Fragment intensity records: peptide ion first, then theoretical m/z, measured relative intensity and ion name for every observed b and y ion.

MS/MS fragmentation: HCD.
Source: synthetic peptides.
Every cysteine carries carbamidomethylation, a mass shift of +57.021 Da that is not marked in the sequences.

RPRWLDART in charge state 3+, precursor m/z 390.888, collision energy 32
120.066	18.0% y1+
205.635	24.0% b3++
254.161	16.0% b2+
276.167	14.0% y2+
298.674	5.0% b4++
347.204	92.0% y3+
355.216	9.0% b5++
410.262	6.0% b3+
412.730	100.0% b6++
448.248	18.0% b7++
462.231	45.0% y4+
507.778	43.0% y8++
575.315	20.0% y5+
761.394	11.0% y6+

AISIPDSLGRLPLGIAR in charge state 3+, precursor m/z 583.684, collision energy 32
175.119	2.0% y1+
185.128	10.0% b2+
272.160	8.0% b3+
576.864	19.0% y11++
626.398	2.0% y6+
634.378	3.0% y12++
682.904	100.0% y13++
739.446	8.0% y14++
782.962	91.0% y15++

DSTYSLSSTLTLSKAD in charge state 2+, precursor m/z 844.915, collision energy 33
134.045	8.5% y1+
203.066	15.3% b2+
205.082	8.5% y2+
304.114	30.5% b3+
333.177	66.1% y3+
420.209	100.0% y4+
467.177	10.2% b4+
533.293	40.7% y5+
554.209	15.3% b5+
568.314	3.4% y11++
634.341	55.9% y6+
667.293	6.8% b6+
747.425	18.6% y7+
754.325	5.1% b7+
848.472	18.6% y8+
935.504	30.5% y9+
1022.536	79.6% y10+
1135.620	30.5% y11+
1222.652	52.5% y12+
1385.716	8.5% y13+

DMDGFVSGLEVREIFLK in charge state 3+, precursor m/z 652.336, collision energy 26
147.113	3.0% y1+
247.075	19.0% b2+
260.197	3.0% y2+
362.102	9.0% b3+
407.265	2.0% y3+
419.123	5.0% b4+
566.192	5.0% b5+
602.358	8.0% y10++
645.874	39.0% y11++
665.260	2.0% b6+
695.409	53.0% y12++
768.943	14.0% y13++
797.454	44.0% y14++
854.967	100.0% y15++
1290.742	1.0% y11+